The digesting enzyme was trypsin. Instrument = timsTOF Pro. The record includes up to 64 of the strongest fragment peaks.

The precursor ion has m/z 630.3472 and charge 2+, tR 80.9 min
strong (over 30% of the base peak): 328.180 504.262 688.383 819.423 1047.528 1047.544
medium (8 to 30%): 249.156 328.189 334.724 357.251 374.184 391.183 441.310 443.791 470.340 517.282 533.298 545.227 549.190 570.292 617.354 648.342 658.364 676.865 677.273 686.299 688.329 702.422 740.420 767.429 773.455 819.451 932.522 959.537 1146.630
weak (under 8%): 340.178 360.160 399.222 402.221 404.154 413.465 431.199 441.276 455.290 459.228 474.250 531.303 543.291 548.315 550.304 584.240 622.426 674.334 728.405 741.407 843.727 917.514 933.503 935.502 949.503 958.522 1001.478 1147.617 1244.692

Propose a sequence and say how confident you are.
LVDLMAILEDK 0.99

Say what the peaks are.
819.423 → y7
1047.544 → y9
688.383 → y6
504.262 → y4
617.354 → y5
328.189 → b3
932.522 → y8
391.183 → y3
441.276 → b4
360.160 → int. DLM
459.228 → int. VDLM
431.199 → int. DLMA

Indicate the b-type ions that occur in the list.
b3 and b4.